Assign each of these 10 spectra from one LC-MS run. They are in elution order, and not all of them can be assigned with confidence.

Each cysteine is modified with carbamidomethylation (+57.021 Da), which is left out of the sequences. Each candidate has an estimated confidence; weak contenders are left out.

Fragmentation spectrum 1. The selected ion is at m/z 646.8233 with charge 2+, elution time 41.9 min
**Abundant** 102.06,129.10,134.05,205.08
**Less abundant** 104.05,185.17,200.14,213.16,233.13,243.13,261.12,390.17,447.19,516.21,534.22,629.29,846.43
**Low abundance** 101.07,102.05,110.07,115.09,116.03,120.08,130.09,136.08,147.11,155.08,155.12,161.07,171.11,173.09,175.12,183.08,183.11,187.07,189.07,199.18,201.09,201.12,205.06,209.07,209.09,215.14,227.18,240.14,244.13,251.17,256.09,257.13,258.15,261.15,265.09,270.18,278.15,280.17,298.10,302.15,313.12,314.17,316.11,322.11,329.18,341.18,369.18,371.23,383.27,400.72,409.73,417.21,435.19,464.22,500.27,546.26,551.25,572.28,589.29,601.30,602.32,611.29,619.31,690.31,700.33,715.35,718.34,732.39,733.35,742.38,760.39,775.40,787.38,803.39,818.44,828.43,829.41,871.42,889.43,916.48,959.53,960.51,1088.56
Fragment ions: {"y1": 134.05, "y2": 205.08, "E immonium": 102.06, "b8": 846.43, "int(PYE)": 390.17, "b2": 200.14, "b6-17": 629.29, "int(PYEG)": 447.19, "int(PYEGS)": 534.22, "Y immonium": 136.08, "b7": 733.35, "b9": 959.53, "y3-18": 316.11, "b10": 1088.56, "b8-18": 828.43, "int(GSI-18)": 240.14, "y1-18": 116.03, "int(LEA)": 314.17, "int(GSI)": 258.15, "b8-17": 829.41, "a8": 818.44, "b7-18": 715.35, "y2-18": 187.07, "int(GSIL)": 371.23, "b2-17": 183.11, "b5-17": 572.28, "b5": 589.29, "b3-17": 280.17}
Best match: AKPYEGSILEAD [98%]
Bonds covered: 7 of 11; Precursor neutral mass: 1291.632 Da

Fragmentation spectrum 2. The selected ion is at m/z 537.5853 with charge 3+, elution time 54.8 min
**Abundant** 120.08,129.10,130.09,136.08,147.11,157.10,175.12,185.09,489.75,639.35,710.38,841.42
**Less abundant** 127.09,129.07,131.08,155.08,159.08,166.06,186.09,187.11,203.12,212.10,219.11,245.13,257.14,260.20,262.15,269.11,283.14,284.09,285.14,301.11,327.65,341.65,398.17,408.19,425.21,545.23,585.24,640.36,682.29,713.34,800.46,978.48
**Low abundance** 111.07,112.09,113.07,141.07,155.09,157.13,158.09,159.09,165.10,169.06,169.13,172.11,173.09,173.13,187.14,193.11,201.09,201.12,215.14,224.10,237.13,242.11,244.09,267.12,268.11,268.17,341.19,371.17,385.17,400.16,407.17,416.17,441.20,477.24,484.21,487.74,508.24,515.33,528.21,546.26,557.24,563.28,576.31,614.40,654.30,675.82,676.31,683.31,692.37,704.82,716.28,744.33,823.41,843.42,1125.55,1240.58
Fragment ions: {"y6": 710.38, "y7": 841.42, "a2": 157.10, "F immonium": 120.08, "Y immonium": 136.08, "y1": 175.12, "y5": 639.35, "b2": 185.09, "y8^2+": 489.75, "int(FH)": 285.14, "y12^2+": 713.34, "y3": 425.21, "y8": 978.48, "int(PGQD)": 398.17, "int(GQD)": 301.11, "int(GQ)": 186.09, "int(PG)": 155.08, "y3-17": 408.19, "int(PGQDFH)": 682.29, "int(PGQ)": 283.14, "y2-17": 245.13, "int(HM)": 269.11, "int(PG-28)": 127.09, "y2": 262.15, "int(PGQDF)": 545.23, "int(FH-28)": 257.14, "y13^3+": 508.24, "int(DFH)": 400.16, "int(QD)": 244.09, "y9": 1125.55, "y12-17^2+": 704.82, "b3-18": 224.10, "int(AT)": 173.09, "int(TL)": 215.14, "y9^2+": 563.28, "y11-17^2+": 676.31, "b3": 242.11, "y6-18": 692.37, "y1-17": 158.09, "y7-18": 823.41, "y10": 1240.58, "int(TL-28)": 187.14, "int(FHM)": 416.17, "b7^2+": 385.17, "b10-17^2+": 528.21, "y11-18^2+": 675.82, "R-17 immonium": 112.09}
Best match: SPGQDFHMATLYSR at M+1 [99%]
Bonds covered: 12 of 13; Precursor neutral mass: 1609.734 Da (M+1 peak)

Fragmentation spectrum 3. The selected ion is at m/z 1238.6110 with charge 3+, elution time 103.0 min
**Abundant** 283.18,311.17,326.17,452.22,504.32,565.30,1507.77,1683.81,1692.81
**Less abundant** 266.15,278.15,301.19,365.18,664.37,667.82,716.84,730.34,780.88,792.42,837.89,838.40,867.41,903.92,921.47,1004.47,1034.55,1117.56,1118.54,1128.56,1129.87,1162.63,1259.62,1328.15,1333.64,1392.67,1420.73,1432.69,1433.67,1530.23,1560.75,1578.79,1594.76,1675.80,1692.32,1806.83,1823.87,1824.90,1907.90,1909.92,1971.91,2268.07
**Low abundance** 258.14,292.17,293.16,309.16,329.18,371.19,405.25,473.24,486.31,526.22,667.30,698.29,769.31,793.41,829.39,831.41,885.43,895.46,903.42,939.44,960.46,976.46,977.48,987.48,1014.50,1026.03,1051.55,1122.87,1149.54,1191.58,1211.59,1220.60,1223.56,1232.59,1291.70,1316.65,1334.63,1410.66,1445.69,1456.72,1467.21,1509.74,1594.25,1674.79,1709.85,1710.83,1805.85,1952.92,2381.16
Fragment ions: {"y29^2+": 1692.81, "b4-18": 311.17, "y4": 452.22, "y5": 565.30, "int(PVE)": 326.17, "y13": 1507.77, "y29-18^2+": 1683.81, "a4": 301.19, "y9": 1034.55, "y8": 921.47, "y3": 365.18, "y6": 664.37, "y14": 1578.79, "y26^2+": 1530.23, "y22^2+": 1259.62, "y2": 278.15, "y7": 792.42, "y10": 1162.63, "y27^2+": 1594.76, "y20": 2268.07, "y12": 1420.73, "y16": 1823.87, "y16-17": 1806.83, "y16-17^2+": 903.92, "int(PVEFQE)": 730.34, "y24^2+": 1392.67, "y23^2+": 1328.15, "p-17^3+": 1232.59, "y17": 1952.92, "int(PVEF)": 473.24, "y15": 1709.85, "int(LEQ)": 371.19, "b30^2+": 1674.79, "b4": 329.18, "y25^2+": 1456.72, "y11": 1291.70, "int(EK)": 258.14, "y16-18": 1805.85, "y21": 2381.16, "b15^2+": 831.41}
Best match: AASVPVEFQEHHLSEVQ[+0.9840]NMASEEKLEQVLSSMK at M+1 [45%]; else AASVPVEFQEHHLSEVQN[+0.9840]MASEEKLEQVLSSMK at M+1 [45%]
Precursor neutral mass: 3712.811 Da (M+1 peak)

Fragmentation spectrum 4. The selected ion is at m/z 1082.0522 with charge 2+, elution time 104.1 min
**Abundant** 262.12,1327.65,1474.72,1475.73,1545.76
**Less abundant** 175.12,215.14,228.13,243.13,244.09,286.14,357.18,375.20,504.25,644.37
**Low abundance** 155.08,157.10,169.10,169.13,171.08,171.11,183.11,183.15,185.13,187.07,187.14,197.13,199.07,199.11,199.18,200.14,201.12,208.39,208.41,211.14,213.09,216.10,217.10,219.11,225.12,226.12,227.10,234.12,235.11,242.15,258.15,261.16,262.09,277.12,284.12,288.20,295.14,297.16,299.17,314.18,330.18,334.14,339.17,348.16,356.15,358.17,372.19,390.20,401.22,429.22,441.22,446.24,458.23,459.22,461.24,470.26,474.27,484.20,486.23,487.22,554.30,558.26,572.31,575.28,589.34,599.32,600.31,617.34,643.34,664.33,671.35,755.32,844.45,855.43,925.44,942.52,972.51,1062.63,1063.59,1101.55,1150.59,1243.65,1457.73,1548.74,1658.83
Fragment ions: {"y12": 1327.65, "int(FN)": 262.12, "y14": 1545.76, "y13 13C": 1475.73, "y13": 1474.72, "a2": 215.14, "y1": 175.12, "b2": 243.13, "int(IFN)": 375.20, "b4": 504.25, "int(NI)": 228.13, "y6": 644.37, "y10": 1101.55, "y4": 474.27, "b3": 390.20, "b5": 617.34, "b5-18": 599.32, "int(PE)": 227.10, "int(NI-28)": 200.14, "b3-18": 372.19, "b4-17": 487.22, "y9": 972.51, "int(NIA)": 299.17, "b4-18": 486.23, "y8": 844.45, "b5-17": 600.31, "int(PEE)": 356.15, "int(IF)": 261.16, "int(FNIA)": 446.24, "int(AF)": 219.11, "y15": 1658.83, "int(FN-28)": 234.12, "int(PEEQ)": 484.20, "a5": 589.34, "int(PE-28)": 199.11, "b2-18": 225.12, "int(IA)": 185.13, "b6-17": 671.35, "int(AV)": 171.11, "y12^2+": 664.33, "int(AVA)": 242.15}
Best match: EIFNIAFPEEQAEAVAVER at M+1 [95%]
Bonds covered: 12 of 18; Precursor neutral mass: 2162.090 Da (M+1 peak)

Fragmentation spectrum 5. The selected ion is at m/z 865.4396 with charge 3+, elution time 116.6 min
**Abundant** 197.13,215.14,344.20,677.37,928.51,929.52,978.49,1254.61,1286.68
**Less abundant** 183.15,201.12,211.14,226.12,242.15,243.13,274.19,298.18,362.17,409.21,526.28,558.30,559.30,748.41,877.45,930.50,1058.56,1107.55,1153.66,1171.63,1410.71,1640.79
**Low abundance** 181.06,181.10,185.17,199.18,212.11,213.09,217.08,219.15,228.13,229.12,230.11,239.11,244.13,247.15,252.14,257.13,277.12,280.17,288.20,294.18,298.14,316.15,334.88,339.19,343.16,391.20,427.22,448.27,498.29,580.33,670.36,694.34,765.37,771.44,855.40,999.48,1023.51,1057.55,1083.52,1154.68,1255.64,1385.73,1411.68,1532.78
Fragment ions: {"b2": 197.13, "b7": 748.41, "y5": 559.30, "y2": 274.19, "y11": 1057.55, "y20^2+": 1023.51}
Best match: VPVHDVTDASKVKCSGPGLSPGMVR at M+1 [50%]; else VTPVEGSEIGSETLSVSSSRDSTLR at M+1 [10%]
More than one peptide fits the precursor and some of the fragments.
Precursor neutral mass: 2593.297 Da (M+1 peak)

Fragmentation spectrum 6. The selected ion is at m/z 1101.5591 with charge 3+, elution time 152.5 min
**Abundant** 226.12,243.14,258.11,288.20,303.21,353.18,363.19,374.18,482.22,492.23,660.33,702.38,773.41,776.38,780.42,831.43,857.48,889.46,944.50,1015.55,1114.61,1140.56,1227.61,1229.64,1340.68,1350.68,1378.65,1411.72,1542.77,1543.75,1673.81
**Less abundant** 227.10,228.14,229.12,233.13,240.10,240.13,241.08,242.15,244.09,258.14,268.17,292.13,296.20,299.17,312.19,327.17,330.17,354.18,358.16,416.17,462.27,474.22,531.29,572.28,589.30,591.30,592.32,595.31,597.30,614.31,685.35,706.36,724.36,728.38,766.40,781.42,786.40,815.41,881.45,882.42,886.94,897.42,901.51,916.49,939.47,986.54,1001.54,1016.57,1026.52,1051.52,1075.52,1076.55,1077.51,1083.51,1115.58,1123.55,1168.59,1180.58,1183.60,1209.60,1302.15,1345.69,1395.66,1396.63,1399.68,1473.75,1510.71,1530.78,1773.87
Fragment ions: {"y3": 363.19, "y13": 1411.72, "y11": 1227.61, "y15": 1673.81, "y7": 776.38, "y4": 492.23, "b10": 1114.61, "b7": 831.43, "b8": 944.50, "y8": 889.46, "y10": 1140.56, "y14": 1542.77, "b6": 702.38, "y12": 1340.68, "int(LEM)": 374.18, "y9": 1026.52, "y2-18": 258.14, "y11-18": 1209.60, "y5": 591.30, "b9": 1001.54, "b15^2+": 815.41, "b5": 589.30, "int(SLE)": 330.17, "b14": 1530.78, "b3-17": 312.19, "b11-18^2+": 592.32, "y4-18": 474.22, "b5-17": 572.28, "b6-17": 685.35, "y11^2+": 614.31, "y19^2+": 1051.52, "int(LNA)": 299.17, "y13^2+": 706.36, "y10-17": 1123.55, "y16^2+": 886.94}
Best match: KSLEMLELGLSEAQ[+0.9840]VMMALSNHLNAVESEK [45%]; else KSLEMLELGLSEAQVMMALSNHLNAVESEK at M+1 [40%]
The 1 Da shift has two readings: isotope or deamidation.
Precursor neutral mass: 3301.655 Da

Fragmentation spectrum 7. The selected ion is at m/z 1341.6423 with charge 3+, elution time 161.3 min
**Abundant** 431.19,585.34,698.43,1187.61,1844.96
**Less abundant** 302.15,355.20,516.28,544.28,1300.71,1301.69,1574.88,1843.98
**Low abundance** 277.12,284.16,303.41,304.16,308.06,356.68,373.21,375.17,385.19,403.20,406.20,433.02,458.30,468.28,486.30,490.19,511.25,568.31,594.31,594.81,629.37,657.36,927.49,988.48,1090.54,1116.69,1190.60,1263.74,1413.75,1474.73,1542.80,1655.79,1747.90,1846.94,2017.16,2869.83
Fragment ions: {"y10": 1187.61, "y6": 698.43, "int(PGFE)": 431.19, "y5": 585.34, "int(PGFEI)": 544.28, "int(FGP)": 302.15, "y16": 1843.98, "y11": 1300.71, "b4-18": 355.20, "int(PGFEII)": 657.36, "y8": 927.49, "b4": 373.21, "int(PYND)": 490.19, "y12": 1413.75, "y5-17": 568.31, "int(FE)": 277.12, "y13": 1542.80, "y2": 304.16, "int(PYN)": 375.17, "b5-18": 468.28, "y9": 1090.54, "b5": 486.30, "b3-18": 284.16, "y10^2+": 594.31, "a5": 458.30}
Best match: TLSAISSSTDPTSYEGFGPFMPGFEIIPYNDLPALER at M+3 [90%]
Bonds covered: 12 of 36; Precursor neutral mass: 4021.905 Da (M+3 peak)

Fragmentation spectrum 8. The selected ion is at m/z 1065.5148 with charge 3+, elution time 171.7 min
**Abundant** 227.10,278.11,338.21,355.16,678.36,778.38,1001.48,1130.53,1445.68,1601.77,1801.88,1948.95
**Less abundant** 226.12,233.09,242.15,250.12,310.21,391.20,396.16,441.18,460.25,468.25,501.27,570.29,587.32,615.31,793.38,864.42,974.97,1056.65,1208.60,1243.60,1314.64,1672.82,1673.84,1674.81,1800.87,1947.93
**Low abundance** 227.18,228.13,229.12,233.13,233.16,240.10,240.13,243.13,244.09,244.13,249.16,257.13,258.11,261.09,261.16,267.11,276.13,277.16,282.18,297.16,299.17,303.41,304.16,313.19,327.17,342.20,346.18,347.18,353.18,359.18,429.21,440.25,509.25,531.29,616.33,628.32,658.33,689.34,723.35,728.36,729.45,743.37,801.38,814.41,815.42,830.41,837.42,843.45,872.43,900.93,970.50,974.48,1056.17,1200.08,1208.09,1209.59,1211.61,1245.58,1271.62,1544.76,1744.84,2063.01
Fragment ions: nothing assigned
Best match: not identified
Precursor neutral mass: 3193.523 Da

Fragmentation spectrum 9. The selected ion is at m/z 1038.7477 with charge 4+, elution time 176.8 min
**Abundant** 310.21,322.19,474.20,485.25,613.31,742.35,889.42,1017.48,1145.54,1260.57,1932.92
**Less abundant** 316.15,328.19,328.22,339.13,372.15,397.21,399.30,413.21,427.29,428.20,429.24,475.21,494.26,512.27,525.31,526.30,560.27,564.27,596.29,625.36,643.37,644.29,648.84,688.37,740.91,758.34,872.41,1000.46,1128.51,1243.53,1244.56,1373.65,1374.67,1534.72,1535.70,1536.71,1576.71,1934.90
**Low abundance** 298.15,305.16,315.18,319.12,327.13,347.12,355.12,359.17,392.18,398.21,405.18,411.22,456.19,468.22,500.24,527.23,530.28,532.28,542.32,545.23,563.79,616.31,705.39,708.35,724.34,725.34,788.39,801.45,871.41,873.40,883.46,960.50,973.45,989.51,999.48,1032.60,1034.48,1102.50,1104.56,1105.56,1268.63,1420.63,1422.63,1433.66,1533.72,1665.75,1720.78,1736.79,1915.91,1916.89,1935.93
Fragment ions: {"y6": 889.42, "y9": 1260.57, "b3-18": 310.21, "y4": 613.31, "y5": 742.35, "y3": 485.25, "y7": 1017.48, "y2": 322.19, "y8": 1145.54, "y15": 1932.92, "int(PGFGD)": 474.20, "y8-17": 1128.51, "y7-17": 1000.46, "y10": 1373.65, "b6": 643.37, "int(PVAE)": 397.21, "int(PVAEY)": 560.27, "b3": 328.22, "int(VDTP)": 413.21, "b6-18": 625.36, "y9-17": 1243.53, "b4": 427.29, "y11": 1536.71, "y8-18^2+": 564.27, "int(TIVD)": 429.24, "int(VDT)": 316.15, "a4": 399.30, "int(IVD)": 328.19, "y4-17": 596.29, "int(DQQ)": 372.15, "b5": 542.32, "int(PGFGDA)": 545.23, "y13": 1736.79, "y2-17": 305.16, "y5-18": 724.34, "int(CW-28)": 319.12, "int(WK)": 315.18, "int(QFE)": 405.18, "y12": 1665.75, "int(CW)": 347.12, "int(YID)": 392.18, "y6-18": 871.41, "y7-18^2+": 500.24, "y3-17": 468.22, "y7-18": 999.48, "int(PGFG)": 359.17}
Best match: LTIVDTPGFGDAVNNTECWKPVAEYIDQQFEQYFR at M+1 [40%]; else LTIVDTPGFGDAVN[+0.9840]NTECWKPVAEYIDQQFEQYFR [20%]; else LTIVDTPGFGDAVNN[+0.9840]TECWKPVAEYIDQQFEQYFR [20%]
Precursor neutral mass: 4150.962 Da (M+1 peak)

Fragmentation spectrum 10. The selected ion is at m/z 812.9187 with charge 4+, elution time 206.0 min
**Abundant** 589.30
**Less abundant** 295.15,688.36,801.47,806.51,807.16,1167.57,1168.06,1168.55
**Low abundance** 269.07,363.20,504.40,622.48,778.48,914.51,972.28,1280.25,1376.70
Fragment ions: {"y5": 589.30, "b21^2+ 13C": 1168.06, "y5^2+": 295.15, "y6": 688.36, "b21^2+": 1167.57}
Best match: IPDRPYSLFEGM[+15.9949]AGAIHFLSDILVPETSR at M+1 [60%]
Precursor neutral mass: 3247.646 Da (M+1 peak)

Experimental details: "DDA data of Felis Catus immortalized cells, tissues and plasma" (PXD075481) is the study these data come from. The sample originates from Felis catus. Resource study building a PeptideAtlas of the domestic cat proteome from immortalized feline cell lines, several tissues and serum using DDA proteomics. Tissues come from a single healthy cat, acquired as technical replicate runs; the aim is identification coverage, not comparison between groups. Sample details: material: brain tissue; health: healthy. Enzyme: trypsin. Mass spectrometer: Q Exactive HF. Fragmentation method: HCD.